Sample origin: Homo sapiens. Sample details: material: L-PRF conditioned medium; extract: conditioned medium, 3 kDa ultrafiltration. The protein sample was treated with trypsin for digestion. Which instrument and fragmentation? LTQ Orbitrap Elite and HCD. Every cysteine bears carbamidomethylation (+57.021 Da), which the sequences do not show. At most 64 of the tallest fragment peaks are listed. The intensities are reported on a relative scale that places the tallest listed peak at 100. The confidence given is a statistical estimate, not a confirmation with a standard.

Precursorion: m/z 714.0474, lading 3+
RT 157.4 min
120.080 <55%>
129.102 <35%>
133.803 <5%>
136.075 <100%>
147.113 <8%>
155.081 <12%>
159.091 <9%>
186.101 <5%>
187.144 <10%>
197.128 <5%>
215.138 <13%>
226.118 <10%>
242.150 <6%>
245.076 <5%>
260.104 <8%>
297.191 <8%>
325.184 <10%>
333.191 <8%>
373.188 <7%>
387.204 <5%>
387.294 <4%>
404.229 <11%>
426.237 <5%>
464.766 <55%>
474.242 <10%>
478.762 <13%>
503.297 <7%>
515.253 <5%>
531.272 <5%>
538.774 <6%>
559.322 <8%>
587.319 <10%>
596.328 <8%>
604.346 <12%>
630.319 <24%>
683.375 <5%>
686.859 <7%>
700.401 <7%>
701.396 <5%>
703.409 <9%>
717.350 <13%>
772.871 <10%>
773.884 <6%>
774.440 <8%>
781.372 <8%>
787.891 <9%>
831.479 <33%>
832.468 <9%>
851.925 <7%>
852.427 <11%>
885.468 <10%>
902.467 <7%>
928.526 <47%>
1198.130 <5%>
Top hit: TLVCLISDFYPGAVTVAWK (confidence 99%)
Monoisotopic mass: 2139.1074 Da | Precursor error: +6.0 ppm | Backbone bonds with an ion: 14 of 18 | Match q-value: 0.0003 | Observed mass: 2139.120 Da | Cleavage: one end was not made by the enzyme
Assigned peaks:
120.080 immonium F
129.102 y1-H2O
136.075 immonium Y
147.113 y1
155.081 internal-PG
159.091 immonium W
187.144 a2
197.128 b2-H2O
215.138 b2
226.118 internal-PGA
260.104 internal-VC
333.191 y2
373.188 internal-LVC
387.204 y3-NH3
404.229 y3
426.237 internal-PGAVT
464.766 y9++
474.242 b4
503.297 y4
587.319 b5
604.346 y5
700.401 b6
703.409 y6
774.440 y7
831.479 y8
902.467 b8
928.526 y9